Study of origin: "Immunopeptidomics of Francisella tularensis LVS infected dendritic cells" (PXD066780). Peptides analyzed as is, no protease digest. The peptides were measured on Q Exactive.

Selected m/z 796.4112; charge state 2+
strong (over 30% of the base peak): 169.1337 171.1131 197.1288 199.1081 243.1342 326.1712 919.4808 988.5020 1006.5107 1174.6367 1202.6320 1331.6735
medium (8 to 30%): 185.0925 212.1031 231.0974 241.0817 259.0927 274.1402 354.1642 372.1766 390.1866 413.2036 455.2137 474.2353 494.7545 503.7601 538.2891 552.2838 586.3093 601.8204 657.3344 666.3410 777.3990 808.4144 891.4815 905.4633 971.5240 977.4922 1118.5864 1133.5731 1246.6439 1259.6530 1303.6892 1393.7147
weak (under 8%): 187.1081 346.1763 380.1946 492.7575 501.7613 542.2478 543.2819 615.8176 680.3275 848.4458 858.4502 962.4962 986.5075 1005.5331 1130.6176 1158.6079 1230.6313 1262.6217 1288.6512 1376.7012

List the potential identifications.
* TPFQFRAASPVEEL (99%)

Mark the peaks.
- 390.1866: y3 +EEL
- 586.3093: y5 +PV
- 971.5240: y9
- 1118.5864: y10 +F
- 1246.6439: y11 +Q
- 1393.7147: y12 +F
- 199.1081: b2 +TP
- 346.1763: b3 +F
- 474.2353: b4 +Q
- 777.3990: b6 +FR
- 848.4458: b7 +A
- 919.4808: b8 +A
- 1006.5107: b9 +S
- 503.7601: b9²⁺
- 552.2838: b10²⁺ +P
- 1202.6320: b11 +V
- 601.8204: b11²⁺
- 1331.6735: b12 +E
- 666.3410: b12²⁺
- 243.1342: y2-H2O
- 372.1766: y3-H2O
- 988.5020: b9-H2O
- 494.7545: b9-H2O²⁺
- 543.2819: b10-H2O²⁺
- 657.3344: b12-H2O²⁺
- 171.1131: a2
- 891.4815: a8
- 1174.6367: a11
- 1303.6892: a12
- 169.1337: int PV-CO
- 185.0925: int SP
- 197.1288: int PV
- 231.0974: int EE-CO
- 241.0817: int EE-H2O
- 259.0927: int EE
- 326.1712: int PVE
- 413.2036: int SPVE
- 455.2137: int PVEE

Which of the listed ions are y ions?
y3, y5, y9, y10, y11 and y12.

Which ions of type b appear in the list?
b2, b3, b4, b6, b7, b8, b9, b10, b11 and b12.

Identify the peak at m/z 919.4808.
m/z 919.4808: b8, the first 8 residues (TPFQFRAA), charge 1+.